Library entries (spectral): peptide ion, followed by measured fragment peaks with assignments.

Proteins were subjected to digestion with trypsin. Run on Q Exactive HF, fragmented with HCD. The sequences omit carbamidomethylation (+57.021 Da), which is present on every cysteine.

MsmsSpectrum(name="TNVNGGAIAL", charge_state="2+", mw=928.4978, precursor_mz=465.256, mz=np.array([101.07,102.06,104.05,110.07,120.08,129.07,129.10,129.14,130.09,132.10,136.08,147.11,149.07,157.06,157.13,166.09,171.08,171.15,172.07,175.07,175.12,185.13,186.09,187.09,188.10,197.13,198.09,198.65,199.07,201.12,203.14,214.12,215.14,216.10,223.11,228.17,229.09,234.15,235.15,242.11,242.15,243.08,283.10,285.13,287.13,298.83,299.17,300.13,308.20,315.17,354.18,356.16,362.03,366.14,382.17,396.30,400.27,401.18,408.15,412.19,413.21,424.29,429.21,432.09,433.19,453.17,463.16,479.19,481.17,486.23,491.19,498.20,515.22,525.24,526.23,539.29,543.25,546.24,552.24,558.75,559.25,562.23,569.27,579.25,580.24,586.30,587.37,596.28,597.26,614.29,651.27,659.77,660.28,682.35,692.34,693.31,710.35,715.42,727.38,781.39]), height=np.array([2,2,5,5,8,5,5,8,4,100,3,3,2,2,18,3,3,2,3,2,4,8,3,7,2,2,2,2,2,3,59,4,8,28,3,6,9,15,2,2,2,2,4,2,2,2,2,17,2,8,3,2,6,2,2,8,2,3,2,2,2,14,3,3,2,2,2,3,2,2,4,3,4,2,5,2,3,3,5,3,3,7,3,8,17,4,2,5,21,20,2,3,3,2,3,2,6,3,3,2]), ion=["internal-GA-CO","","","","","internal-GA","","","","y1","","","","","","","","","internal-NG","","","y2-H2O","internal-GGA","","a2","","b2-H2O","","b2-NH3","","y2","internal-NV","","b2","","","internal-NGG","","","","internal-GAI","","","","","","internal-GGAI","internal-NGGA","","b3","","","","","","","","","","b4-NH3","","","b4","","","","","","","b5","","","","b6-H2O","b6-NH3","","b6","","","","","","","","","","","b7-H2O","b7-NH3","b7","","","","","","","b8-NH3","","b8","b9-NH3"])
ID confidence: secure